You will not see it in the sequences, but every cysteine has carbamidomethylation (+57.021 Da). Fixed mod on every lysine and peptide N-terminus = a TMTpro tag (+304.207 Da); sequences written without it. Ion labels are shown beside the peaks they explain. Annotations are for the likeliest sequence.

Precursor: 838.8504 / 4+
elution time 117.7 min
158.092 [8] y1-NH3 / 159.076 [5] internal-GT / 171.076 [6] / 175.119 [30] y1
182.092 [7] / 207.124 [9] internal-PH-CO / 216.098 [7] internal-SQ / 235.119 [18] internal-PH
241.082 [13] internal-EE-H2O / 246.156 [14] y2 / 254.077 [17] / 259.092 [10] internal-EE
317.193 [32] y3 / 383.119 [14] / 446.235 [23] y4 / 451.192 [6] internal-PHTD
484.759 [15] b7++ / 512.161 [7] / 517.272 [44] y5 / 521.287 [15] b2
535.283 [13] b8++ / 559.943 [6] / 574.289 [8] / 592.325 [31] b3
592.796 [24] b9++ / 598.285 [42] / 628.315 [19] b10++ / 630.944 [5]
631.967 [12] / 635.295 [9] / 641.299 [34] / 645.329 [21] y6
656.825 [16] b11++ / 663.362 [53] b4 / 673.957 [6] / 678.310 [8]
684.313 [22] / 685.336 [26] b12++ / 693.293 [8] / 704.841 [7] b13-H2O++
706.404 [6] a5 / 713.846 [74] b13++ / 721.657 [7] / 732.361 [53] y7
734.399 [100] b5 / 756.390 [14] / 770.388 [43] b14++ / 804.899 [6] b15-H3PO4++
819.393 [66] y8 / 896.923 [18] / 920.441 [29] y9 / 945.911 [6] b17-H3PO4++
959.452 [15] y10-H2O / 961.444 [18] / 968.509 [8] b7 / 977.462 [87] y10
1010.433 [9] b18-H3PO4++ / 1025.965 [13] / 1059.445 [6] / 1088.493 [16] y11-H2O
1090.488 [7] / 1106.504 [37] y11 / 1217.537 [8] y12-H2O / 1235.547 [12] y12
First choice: SEAAAPHTDAGGGLS(+79.97)S(+79.97)DEEEGTSSQAEAAR (99%)
Precursor mass error: -0.4 ppm; Cleavages seen: 24 of 29; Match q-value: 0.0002; From protein: DNA repair protein complementing XP-C cells (XPC, Q01831); Residues: 869-898; Species: Homo sapiens; Stretches of unproven order: S1-E2, P6-H7, S15-E18

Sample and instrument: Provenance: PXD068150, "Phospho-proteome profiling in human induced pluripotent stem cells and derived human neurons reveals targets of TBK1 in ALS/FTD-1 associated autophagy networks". Source species: Homo sapiens. Sample conditions: method: TMTpro 18-plex, Orbitrap HCD MS2. The proteins underwent trypsin digestion. Frag. method: HCD.